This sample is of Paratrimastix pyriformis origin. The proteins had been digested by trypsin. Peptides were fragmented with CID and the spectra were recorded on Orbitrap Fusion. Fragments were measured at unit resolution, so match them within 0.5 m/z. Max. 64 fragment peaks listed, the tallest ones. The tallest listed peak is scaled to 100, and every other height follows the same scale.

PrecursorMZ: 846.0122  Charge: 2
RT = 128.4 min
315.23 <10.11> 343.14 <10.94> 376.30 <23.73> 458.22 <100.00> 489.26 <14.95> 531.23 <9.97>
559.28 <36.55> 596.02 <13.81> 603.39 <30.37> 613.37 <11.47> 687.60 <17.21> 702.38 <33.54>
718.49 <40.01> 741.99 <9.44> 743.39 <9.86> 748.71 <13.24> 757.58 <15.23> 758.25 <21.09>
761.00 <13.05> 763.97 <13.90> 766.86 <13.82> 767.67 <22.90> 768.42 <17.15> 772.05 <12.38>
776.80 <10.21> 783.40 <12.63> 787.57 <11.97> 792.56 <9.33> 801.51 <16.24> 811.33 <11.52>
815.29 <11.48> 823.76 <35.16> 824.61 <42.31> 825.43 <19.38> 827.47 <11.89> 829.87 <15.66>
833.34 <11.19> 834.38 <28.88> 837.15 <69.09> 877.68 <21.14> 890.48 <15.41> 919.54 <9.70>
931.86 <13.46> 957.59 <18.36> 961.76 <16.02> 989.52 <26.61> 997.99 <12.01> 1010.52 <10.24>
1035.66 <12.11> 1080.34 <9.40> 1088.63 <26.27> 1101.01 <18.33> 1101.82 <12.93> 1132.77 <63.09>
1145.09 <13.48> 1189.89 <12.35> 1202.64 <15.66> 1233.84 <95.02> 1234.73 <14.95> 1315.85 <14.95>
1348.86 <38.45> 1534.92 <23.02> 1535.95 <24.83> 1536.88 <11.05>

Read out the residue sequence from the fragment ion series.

Neutral mass 1690.010 Da (precursor m/z 846.0122, 2+).

y series, C-terminal residue first, counted from water plus a proton (19.018):
y1 376.30: +357.28 = K(+229.16)
y2 489.26: +112.96 = L/I
y3 603.39: +114.13 = N
y4 702.38: +98.99 = V
y5 801.51: +99.13 = V
y7 1035.66: +234.15 = tentatively A + Y, or F + S, or H + P, or M(+15.99) + S, order unknown
y8 1132.77: +97.11 = P
y9 1233.84: +101.07 = T
y10 1348.86: +115.02 = D
Gap from the last y ion to MH+: 342.16 = L/I with the terminal +229.16

With a proton (1.007) as the starting point, the b ladder from the N-terminus reads:
b1 343.14: +342.13 = L/I with the terminal +229.16
b2 458.22: +115.08 = D
b3 559.28: +101.06 = T
b5 743.39: +184.11 = tentatively A + L/I, or P + S, order unknown
b6 890.48: +147.09 = F
b7 989.52: +99.04 = V
b8 1088.63: +99.11 = V
b9 1202.64: +114.01 = N
b10 1315.85: +113.21 = L/I
Delta mass, final b ion to full peptide (MH+ minus water): 357.16 = K(+229.16)

b 743.39 plus y 1035.66 differs from the neutral mass plus two protons by 87.03 = S

The matched peptide reads (+229.16)-IDTPSFVVNLK(+229.16) and has a calculated mass of 1690.007 Da. The mass differences alone cannot distinguish L from I.

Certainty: 99%
Assigned peaks: 315.23 = a1, 343.14 = b1, 376.30 = y1, 458.22 = b2, 489.26 = y2, 531.23 = a3, 559.28 = b3, 603.39 = y3, 702.38 = y4, 743.39 = b5, 801.51 = y5, 837.15 = precursor-18^2+, 890.48 = b6, 989.52 = b7, 1035.66 = y7, 1088.63 = b8, 1132.77 = y8, 1202.64 = b9, 1233.84 = y9, 1234.73 = y9 isotope, 1315.85 = b10, 1348.86 = y10